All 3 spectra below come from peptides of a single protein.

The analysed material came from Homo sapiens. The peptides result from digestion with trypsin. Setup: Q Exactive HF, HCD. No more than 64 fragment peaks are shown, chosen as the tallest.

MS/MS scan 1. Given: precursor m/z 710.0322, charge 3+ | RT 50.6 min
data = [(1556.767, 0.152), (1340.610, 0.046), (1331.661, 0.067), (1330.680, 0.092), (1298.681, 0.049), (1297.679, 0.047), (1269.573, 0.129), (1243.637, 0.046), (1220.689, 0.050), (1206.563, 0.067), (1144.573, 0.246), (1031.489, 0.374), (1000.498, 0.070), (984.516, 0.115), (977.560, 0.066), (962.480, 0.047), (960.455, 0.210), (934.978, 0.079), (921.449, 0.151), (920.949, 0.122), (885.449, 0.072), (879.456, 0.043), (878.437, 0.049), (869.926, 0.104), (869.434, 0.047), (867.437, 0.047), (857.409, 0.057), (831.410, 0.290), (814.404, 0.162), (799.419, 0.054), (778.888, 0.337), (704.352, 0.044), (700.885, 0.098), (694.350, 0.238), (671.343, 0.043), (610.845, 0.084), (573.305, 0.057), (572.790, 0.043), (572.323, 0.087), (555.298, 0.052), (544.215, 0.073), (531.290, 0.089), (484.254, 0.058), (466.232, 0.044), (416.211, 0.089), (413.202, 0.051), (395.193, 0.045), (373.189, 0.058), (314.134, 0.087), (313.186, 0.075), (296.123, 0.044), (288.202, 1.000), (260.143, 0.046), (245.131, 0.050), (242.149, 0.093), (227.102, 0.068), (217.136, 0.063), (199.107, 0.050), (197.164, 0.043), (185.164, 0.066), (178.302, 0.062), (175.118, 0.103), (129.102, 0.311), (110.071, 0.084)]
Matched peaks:
175.118 y1
288.202 y2
531.290 y4
694.350 y5
831.410 y6
416.211 y6²⁺
960.455 y7
1031.489 y8
1144.573 y9
572.790 y9²⁺
1243.637 y10
1330.680 y11
1556.767 y13
778.888 y13²⁺
814.404 y14²⁺
878.437 y15²⁺
934.978 y16²⁺
1000.498 y17²⁺
260.143 b2
572.323 b5
885.449 b8
984.516 b9
1297.679 b12
920.949 b16²⁺
869.434 y15-H2O²⁺
869.926 y15-NH3²⁺
484.254 b4-NH3
555.298 b5-NH3
867.437 b8-H2O
704.352 parent-NH3³⁺
199.107 int(PE-CO)
217.136 int(ML-CO)
227.102 int(PE)
242.149 int(LQ)
245.131 int(ML)
296.123 int(PES-H2O)
313.186 int(LQA)
314.134 int(PES)
373.189 int(MLQ)
413.202 int(PESV)
544.215 int(HYQD)
110.071 imm H
921.449 b16²⁺+i
1298.681 b12+i
Peptide call: KMLQAPESVLAEHYQDLR, probability 0.99

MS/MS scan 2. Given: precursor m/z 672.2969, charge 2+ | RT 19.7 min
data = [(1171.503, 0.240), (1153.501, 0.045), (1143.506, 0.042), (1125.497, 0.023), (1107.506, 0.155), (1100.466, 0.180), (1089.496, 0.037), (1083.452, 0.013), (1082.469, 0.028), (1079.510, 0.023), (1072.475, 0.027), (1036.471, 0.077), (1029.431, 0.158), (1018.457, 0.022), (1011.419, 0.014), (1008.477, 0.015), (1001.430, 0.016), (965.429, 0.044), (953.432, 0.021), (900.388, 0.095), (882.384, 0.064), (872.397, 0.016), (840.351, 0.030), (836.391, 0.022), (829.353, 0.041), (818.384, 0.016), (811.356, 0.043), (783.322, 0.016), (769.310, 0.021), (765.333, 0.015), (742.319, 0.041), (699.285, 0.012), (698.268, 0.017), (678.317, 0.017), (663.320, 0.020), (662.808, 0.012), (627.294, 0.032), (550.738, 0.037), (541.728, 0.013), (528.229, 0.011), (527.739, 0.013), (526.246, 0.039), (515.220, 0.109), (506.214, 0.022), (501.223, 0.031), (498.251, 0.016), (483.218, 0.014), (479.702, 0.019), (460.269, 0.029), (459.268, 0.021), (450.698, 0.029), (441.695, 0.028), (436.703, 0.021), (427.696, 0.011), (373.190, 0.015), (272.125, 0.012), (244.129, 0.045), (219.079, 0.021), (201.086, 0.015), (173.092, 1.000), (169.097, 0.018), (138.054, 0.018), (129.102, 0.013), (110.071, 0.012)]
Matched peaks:
173.092 y2
244.129 y3
219.079 b2
526.246 b5
627.294 b6
742.319 b7
829.353 b8
900.388 b9
450.698 b9²⁺
1029.431 b10
515.220 b10²⁺
1100.466 b11
550.738 b11²⁺
1171.503 b12
1107.506 y12-H2O
678.317 b7-CH4SO
836.391 b9-CH4SO
882.384 b9-H2O
441.695 b9-H2O²⁺
965.429 b10-CH4SO
1011.419 b10-H2O
506.214 b10-H2O²⁺
1036.471 b11-CH4SO
1082.469 b11-H2O
541.728 b11-H2O²⁺
1153.501 b12-H2O
498.251 a5
872.397 a9
1001.430 a10
1072.475 a11
1143.506 a12
169.097 int(AP)
201.086 int(AE)
272.125 int(AEA)
110.071 imm H
Peptide call: AM[+15.9949]IGHTDSAEAAPG, probability 0.95

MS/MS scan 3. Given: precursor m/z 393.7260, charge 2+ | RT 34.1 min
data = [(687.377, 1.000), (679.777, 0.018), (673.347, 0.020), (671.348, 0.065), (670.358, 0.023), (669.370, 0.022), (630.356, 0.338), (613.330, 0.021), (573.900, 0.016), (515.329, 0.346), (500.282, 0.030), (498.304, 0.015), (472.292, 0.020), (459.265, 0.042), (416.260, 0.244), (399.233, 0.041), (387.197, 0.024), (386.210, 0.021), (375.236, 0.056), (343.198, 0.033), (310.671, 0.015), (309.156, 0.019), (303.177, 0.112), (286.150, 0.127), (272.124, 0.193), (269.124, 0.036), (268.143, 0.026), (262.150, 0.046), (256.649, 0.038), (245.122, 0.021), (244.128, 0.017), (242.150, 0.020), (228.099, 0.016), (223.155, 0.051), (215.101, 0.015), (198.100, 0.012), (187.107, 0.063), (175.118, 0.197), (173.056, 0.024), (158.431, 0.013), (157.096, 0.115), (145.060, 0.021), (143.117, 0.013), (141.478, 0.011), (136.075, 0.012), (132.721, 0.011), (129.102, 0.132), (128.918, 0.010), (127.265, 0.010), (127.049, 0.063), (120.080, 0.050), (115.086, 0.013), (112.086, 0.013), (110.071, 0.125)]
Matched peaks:
175.118 y1
303.177 y2
416.260 y3
515.329 y4
630.356 y5
687.377 y6
157.096 b2
272.124 b3
286.150 y2-NH3
399.233 y3-NH3
498.304 y4-NH3
613.330 y5-NH3
669.370 y6-H2O
129.102 a2
244.128 a3
145.060 int(GD-CO)
173.056 int(GD)
187.107 int(DV-CO)
215.101 int(DV)
242.150 int(IQ)
112.086 imm R-NH3
Peptide call: VGDVIQR, probability 0.99

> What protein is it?
Nucleoside diphosphate kinase, mitochondrial (NME4, O00746).

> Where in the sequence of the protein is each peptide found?
VGDVIQR (54-60), KMLQAPESVLAEHYQDLR (72-89), AMIGHTDSAEAAPG (122-135).

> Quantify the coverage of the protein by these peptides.
39 of the 187 residues, or 21%.